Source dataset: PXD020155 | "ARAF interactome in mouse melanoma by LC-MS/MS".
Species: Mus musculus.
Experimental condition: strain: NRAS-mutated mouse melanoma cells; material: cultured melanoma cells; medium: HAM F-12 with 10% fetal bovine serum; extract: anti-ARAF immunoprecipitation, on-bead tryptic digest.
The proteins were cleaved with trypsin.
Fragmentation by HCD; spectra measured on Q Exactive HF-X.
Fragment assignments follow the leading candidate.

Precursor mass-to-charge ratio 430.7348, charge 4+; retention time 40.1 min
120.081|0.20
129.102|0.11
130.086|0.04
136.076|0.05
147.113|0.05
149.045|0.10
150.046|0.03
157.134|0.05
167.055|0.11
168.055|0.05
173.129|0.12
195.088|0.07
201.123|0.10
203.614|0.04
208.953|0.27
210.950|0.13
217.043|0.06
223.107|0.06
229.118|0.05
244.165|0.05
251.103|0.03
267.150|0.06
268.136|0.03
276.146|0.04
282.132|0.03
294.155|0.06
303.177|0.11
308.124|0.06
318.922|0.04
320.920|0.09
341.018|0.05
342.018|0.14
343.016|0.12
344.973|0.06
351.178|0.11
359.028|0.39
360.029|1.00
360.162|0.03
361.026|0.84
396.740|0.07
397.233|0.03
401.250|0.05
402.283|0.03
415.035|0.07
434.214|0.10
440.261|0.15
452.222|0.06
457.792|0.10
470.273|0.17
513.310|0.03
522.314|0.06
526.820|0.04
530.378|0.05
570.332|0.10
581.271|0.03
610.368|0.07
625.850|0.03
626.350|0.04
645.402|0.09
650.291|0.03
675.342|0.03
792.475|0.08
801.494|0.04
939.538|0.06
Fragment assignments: 147.113 (y1 +K) | 402.283 (y3 +VR) | 530.378 (y4 +K) | 645.402 (y5 +D) | 792.475 (y6 +F) | 396.740 (y6^2+) | 939.538 (y7 +F) | 470.273 (y7^2+) | 526.820 (y8^2+ +L) | 570.332 (y9^2+ +S) | 195.088 (b2 +HG) | 294.155 (b3 +V) | 351.178 (b4 +G) | 452.222 (b5 +T) | 581.271 (b6 +E) | 129.102 (y1-H2O) | 130.086 (y1-NH3) | 625.850 (y10-H2O^2+) | 276.146 (b3-H2O) | 434.214 (b5-H2O) | 282.132 (b6-H2O^2+) | 650.291 (b7-H2O) | 120.081 (imm. F) | 626.350 (y10-H2O^2+ iso1)
Match: HGVGTESLFFDKVRK (confidence 99%)
Mods: none
Chemical formula: C78H122N22O22
Calculated monoisotopic mass: 1718.9104 Da
Mass error: -0.2 ppm
Intensity explained: 25%
Backbone bonds with an ion: 12 of 14
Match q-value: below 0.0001
Observed mass: 1718.910 Da
Residues the ladder does not order: H1-G2, V13-R14